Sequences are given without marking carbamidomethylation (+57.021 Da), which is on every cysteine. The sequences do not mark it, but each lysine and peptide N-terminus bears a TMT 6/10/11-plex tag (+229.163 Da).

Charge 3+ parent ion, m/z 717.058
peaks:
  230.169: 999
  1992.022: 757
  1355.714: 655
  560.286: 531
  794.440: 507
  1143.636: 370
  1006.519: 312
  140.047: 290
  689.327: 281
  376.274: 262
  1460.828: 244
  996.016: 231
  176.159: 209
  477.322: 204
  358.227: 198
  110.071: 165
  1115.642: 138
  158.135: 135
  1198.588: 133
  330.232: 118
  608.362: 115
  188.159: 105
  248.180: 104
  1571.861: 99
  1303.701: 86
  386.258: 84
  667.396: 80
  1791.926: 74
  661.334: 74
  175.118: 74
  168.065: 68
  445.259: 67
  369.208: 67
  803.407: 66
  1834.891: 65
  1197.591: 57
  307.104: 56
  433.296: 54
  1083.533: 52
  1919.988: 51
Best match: QSN(+0.98)EPKPDWMTK
Reliability: firm
Modifications: deamidation on N3
Chemical formula: C87[13C]12H156N19[15N]3O28S
Calculated mass: 2148.1494 Da
Matched intensity: 65%
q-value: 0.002
Protein: Uncharacterized protein (NEMVEDRAFT_v1g233305, A7SK16)
Protein's organism: Nematostella vectensis
Observed mass: 2148.152 Da
Fragment matches:
m/z 230.169: tag ion
m/z 1355.714: b8+
m/z 560.286: b3+
m/z 794.440: y4+
m/z 1143.636: b6+
m/z 1006.519: y6+
m/z 689.327: b4+
m/z 376.274: y1+
m/z 1460.828: y8+
m/z 477.322: y2+
m/z 358.227: b1+
m/z 1115.642: a6+
m/z 330.232: a1+
m/z 608.362: y3+
m/z 1571.861: y9-H2O+
m/z 667.396: PKPD internal
m/z 1791.926: y11+
m/z 661.334: a4+
m/z 445.259: b2+

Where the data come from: The sample was obtained from Nematostella vectensis. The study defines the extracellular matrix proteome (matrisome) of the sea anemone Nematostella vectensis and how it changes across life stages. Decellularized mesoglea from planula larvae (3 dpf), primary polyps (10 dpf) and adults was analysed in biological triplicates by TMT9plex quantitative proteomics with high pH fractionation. The sample: material: decellularized mesoglea (extracellular matrix). Proteolysis: trypsin. Note that the instrument was Q Exactive.